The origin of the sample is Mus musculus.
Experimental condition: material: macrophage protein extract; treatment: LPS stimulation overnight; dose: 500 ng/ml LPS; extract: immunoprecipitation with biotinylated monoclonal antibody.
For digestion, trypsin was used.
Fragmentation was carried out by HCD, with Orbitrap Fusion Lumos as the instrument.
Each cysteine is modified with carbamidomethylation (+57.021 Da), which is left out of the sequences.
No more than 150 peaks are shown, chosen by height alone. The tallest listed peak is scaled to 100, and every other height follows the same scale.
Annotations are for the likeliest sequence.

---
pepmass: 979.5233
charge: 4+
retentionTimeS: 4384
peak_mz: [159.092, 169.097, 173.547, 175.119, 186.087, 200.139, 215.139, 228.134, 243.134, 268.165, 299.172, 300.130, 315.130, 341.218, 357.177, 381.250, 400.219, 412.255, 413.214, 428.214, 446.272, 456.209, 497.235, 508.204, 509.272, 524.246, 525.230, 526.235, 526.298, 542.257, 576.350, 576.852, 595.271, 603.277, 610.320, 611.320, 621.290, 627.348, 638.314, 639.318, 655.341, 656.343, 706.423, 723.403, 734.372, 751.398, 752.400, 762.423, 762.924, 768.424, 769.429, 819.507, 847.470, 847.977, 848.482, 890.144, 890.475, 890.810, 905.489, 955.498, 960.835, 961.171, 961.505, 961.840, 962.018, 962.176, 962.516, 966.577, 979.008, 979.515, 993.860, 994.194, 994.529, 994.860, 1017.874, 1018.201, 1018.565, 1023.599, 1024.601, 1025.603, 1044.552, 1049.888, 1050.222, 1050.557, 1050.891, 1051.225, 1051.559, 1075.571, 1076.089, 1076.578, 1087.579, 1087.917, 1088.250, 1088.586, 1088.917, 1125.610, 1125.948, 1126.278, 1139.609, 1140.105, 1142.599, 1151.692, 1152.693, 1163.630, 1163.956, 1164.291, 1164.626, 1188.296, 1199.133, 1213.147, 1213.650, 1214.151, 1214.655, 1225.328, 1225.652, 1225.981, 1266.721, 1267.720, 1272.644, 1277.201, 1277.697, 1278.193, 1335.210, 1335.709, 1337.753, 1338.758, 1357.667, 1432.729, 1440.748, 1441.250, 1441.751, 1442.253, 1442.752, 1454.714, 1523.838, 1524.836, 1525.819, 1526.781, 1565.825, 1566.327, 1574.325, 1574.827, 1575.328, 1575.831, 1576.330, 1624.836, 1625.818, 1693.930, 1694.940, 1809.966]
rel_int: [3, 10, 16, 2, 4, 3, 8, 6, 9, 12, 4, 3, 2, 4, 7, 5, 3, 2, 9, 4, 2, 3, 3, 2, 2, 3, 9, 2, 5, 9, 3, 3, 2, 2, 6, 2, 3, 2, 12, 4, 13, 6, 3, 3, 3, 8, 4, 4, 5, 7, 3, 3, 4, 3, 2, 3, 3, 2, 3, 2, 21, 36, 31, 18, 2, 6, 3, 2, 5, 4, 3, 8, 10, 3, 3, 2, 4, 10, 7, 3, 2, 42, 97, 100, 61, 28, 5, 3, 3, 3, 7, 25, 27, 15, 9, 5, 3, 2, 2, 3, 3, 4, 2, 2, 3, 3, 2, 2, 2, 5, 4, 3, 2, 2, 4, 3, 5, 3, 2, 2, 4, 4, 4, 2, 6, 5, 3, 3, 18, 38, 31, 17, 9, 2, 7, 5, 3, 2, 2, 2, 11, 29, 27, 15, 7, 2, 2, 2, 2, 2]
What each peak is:
175.119,y1 +R
446.272,y4 +ASL
706.423,y6 +FL
819.507,y7 +I
966.577,y8 +F
1023.599,y9 +G
1151.692,y10 +K
576.350,y10++
1266.721,y11 +D
1337.753,y12 +A
1523.838,y13 +W
762.423,y13++
1693.930,y15 +AV
847.470,y15++
1139.609,y20++
1213.147,y21++ +F
1277.201,y22++ +K
890.144,y23+++ +D
1440.748,y25++ +PD
960.835,y25+++
993.860,y26+++ +V
1574.325,y28++ +PA
1049.888,y28+++
1087.579,y29+++ +I
890.475,y32++++ +ANL
243.134,b2 +IE
357.177,b3 +N
428.214,b4 +A
542.257,b5 +N
655.341,b6 +L
768.424,b7 +I
1565.825,y28-NH3++
524.246,b5-H2O
525.230,b5-NH3
638.314,b6-NH3
751.398,b7-NH3
1018.565,b10-NH3
215.139,a2
400.219,a4
627.348,a6
979.515,precursor++++
169.097,internal PA
186.087,internal NA
200.139,internal NL-CO
228.134,internal NL
268.165,internal PAV
299.172,internal ANL
300.130,internal NAN
315.130,internal ENA
341.218,internal NLI
381.250,internal IPAV
412.255,internal ANLI
413.214,internal NANL
456.209,internal PDDK
595.271,internal PAVPDD
603.277,internal PDDKF
159.092,immonium W
526.235,b5-NH3 isotope
576.852,y10++ isotope
639.318,b6-NH3 isotope
656.343,b6 isotope
752.400,b7-NH3 isotope
762.924,y13++ isotope
769.429,b7 isotope
847.977,y15++ isotope
848.482,y15++ 2nd isotope
961.171,y25+++ isotope
961.505,y25+++ 2nd isotope
961.840,y25+++ 3rd isotope
994.194,y26+++ isotope
994.529,y26+++ 2nd isotope
994.860,y26+++ 3rd isotope
1024.601,y9 isotope
1025.603,y9 2nd isotope
1050.222,y28+++ isotope
1050.557,y28+++ 2nd isotope
1050.891,y28+++ 3rd isotope
1087.917,y29+++ isotope
1088.250,y29+++ 2nd isotope
1088.586,y29+++ 3rd isotope
1140.105,y20++ isotope
1152.693,y10 isotope
1213.650,y21++ isotope
1214.151,y21++ 2nd isotope
1214.655,y21++ 3rd isotope
1267.720,y11 isotope
1277.697,y22++ isotope
1278.193,y22++ 2nd isotope
1338.758,y12 isotope
1441.250,y25++ isotope
1441.751,y25++ 2nd isotope
1442.253,y25++ 3rd isotope
1524.836,y13 isotope
1566.327,y28-NH3++ isotope
1574.827,y28++ isotope
1575.328,y28++ 2nd isotope
1575.831,y28++ 3rd isotope
1694.940,y15 isotope
Call: IENANLIPAVPDDKFQDLLDAVWADKGFIFLASLR
Certainty: secure
Elemental formula: C182H280N44O52 | Calculated monoisotopic mass: 3914.0618 Da | Mass error: +0.6 ppm | Backbone bonds with an ion: 23 of 34